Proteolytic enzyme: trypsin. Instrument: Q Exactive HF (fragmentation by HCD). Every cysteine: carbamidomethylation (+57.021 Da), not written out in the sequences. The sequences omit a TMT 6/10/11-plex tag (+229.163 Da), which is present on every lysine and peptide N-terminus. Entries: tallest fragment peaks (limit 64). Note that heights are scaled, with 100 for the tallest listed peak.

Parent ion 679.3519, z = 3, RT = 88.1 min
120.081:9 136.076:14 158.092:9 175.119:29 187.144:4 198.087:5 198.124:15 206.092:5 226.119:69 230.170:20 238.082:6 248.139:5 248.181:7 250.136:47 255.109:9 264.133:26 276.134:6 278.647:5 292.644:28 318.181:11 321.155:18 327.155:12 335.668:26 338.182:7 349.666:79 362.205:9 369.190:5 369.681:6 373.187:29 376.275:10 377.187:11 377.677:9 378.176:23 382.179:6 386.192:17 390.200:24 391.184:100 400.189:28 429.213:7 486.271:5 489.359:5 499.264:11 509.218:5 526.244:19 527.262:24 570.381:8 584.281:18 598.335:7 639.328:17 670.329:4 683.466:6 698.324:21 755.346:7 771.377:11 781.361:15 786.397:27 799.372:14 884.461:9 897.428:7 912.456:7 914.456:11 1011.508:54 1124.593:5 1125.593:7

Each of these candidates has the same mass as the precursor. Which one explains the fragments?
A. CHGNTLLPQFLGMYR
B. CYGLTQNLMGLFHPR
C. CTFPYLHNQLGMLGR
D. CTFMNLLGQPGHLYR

Option A. b and y ions matched in the spectrum: 18 for A, 2 for B, 3 for C and 3 for D.

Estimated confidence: secure, 99%
Fragment matches:
m/z 120.081: immonium F
m/z 136.076: immonium Y
m/z 158.092: y1-NH3
m/z 175.119: y1
m/z 198.124: internal PQ-CO
m/z 226.119: internal PQ
m/z 230.170: cleaved tag
m/z 248.139: internal QF-CO
m/z 264.133: b2++
m/z 276.134: internal QF
m/z 292.644: b3++
m/z 318.181: internal FLG
m/z 321.155: y2-NH3
m/z 338.182: y2
m/z 349.666: b4++
m/z 362.205: a1
m/z 373.187: internal PQF
m/z 390.200: b1
m/z 391.184: b5-H2O++
m/z 400.189: b5++
m/z 486.271: internal LPQF
m/z 499.264: a2
m/z 509.218: y4-NH3
m/z 526.244: y4
m/z 527.262: b2
m/z 584.281: b3
m/z 639.328: y5
m/z 670.329: a4
m/z 698.324: b4
m/z 771.377: a5
m/z 781.361: b5-H2O
m/z 786.397: y6
m/z 799.372: b5
m/z 884.461: a6
m/z 897.428: y7-NH3
m/z 912.456: b6
m/z 914.456: y7
m/z 1011.508: y8
m/z 1124.593: y9
m/z 1125.593: y9 13C